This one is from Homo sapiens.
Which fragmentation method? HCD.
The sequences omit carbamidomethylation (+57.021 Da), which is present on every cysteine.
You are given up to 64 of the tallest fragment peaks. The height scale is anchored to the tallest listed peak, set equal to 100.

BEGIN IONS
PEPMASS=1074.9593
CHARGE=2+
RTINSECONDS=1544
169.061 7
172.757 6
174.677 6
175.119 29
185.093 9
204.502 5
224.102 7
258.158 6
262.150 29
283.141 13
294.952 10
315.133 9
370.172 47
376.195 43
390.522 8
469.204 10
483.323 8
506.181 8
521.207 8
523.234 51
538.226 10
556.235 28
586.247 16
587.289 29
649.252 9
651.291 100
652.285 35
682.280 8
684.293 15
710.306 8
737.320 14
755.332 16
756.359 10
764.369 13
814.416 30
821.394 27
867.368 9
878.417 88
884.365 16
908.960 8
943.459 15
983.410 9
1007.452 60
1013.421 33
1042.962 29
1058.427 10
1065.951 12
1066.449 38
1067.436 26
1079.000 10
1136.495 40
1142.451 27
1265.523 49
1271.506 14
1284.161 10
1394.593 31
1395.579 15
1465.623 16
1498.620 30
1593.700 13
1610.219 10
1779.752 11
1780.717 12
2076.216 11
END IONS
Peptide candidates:
- SPGQGEQAEEEEGGIQM[+15.9949]NSR	99%
Elemental formula: C83H133N27O38S | Theoretical neutral mass: 2147.9026 Da | Error: +0.7 ppm | Intensity explained: 78% | Bond coverage: 16 of 19 | Source protein: Folliculin (FLCN, Q8NFG4) | Taxon: Homo sapiens | Order not fixed by the main ion series: S1-P2, G3-Q4, G5-E6
Ion assignments:
- y1, 175.119
- b2, 185.093
- b3-H2O, 224.102
- y2, 262.150
- internal PGQ, 283.141
- b4, 370.172
- y3, 376.195
- internal PGQGE, 469.204
- y4, 523.234
- b6-H2O, 538.226
- b6, 556.235
- y5-CH4SO, 587.289
- y5, 651.291
- b7, 684.293
- b8-H2O, 737.320
- b8, 755.332
- y6, 764.369
- y8-CH4SO, 814.416
- y7, 821.394
- y8, 878.417
- b9, 884.365
- y9-CH4SO, 943.459
- y9, 1007.452
- b10, 1013.421
- prec-CH4SO++, 1042.962
- prec-H2O++, 1065.951
- prec-NH3++, 1066.449
- y10, 1136.495
- b11, 1142.451
- y11, 1265.523
- b12, 1271.506
- y12, 1394.593
- y13, 1465.623
- b15, 1498.620
- y14, 1593.700
- y16, 1779.752